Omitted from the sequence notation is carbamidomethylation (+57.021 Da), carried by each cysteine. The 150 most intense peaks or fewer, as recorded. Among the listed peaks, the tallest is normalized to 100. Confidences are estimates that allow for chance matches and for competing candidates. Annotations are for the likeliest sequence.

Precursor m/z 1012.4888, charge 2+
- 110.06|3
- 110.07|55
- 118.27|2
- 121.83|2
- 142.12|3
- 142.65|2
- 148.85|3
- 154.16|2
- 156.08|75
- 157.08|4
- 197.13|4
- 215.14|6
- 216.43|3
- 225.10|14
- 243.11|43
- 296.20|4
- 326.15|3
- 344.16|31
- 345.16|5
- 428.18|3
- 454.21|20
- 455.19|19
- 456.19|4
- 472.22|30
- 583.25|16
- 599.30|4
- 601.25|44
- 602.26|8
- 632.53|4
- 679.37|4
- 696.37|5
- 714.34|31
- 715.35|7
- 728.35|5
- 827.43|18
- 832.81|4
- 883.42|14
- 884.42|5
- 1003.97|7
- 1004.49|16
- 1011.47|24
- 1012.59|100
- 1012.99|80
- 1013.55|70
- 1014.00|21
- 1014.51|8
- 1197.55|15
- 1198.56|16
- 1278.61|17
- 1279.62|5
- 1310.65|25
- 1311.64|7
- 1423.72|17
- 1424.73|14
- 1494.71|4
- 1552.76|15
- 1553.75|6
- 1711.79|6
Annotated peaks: 110.07 is imm(H); 156.08 is y1; 157.08 is y1 isotope; 197.13 is b2-H2O; 215.14 is b2; 225.10 is y2-H2O; 243.11 is y2; 296.20 is b3-H2O; 326.15 is y3-H2O; 344.16 is y3; 345.16 is y3 isotope; 454.21 is y4-H2O; 455.19 is y4-NH3; 456.19 is y4-NH3 isotope; 472.22 is y4; 583.25 is y5-H2O; 599.30 is b6-H2O; 601.25 is y5; 714.34 is y6; 715.35 is y6 isotope; 728.35 is b7-H2O; 827.43 is y7; 883.42 is b8; 884.42 is b8 isotope; 1003.97 is parent-NH3 2+; 1197.55 is b10; 1198.56 is b10 isotope; 1278.61 is y10; 1279.62 is y10 isotope; 1310.65 is b11; 1423.72 is b12; 1424.73 is b12 isotope; 1494.71 is y12; 1552.76 is b13
Ranked matches:
1) LTVSESEHQWLLEQTSH (secure)
Modifications: none
Molecular formula: C88H134N24O31
Bond coverage: 11 of 16
Species: Homo sapiens
Measured neutral mass: 2022.963 Da
Residues the ladder does not order: L1-T2, V3-E5, S6-E7, Q9-W10

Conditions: The material is from Homo sapiens. Fragmentation was carried out by HCD.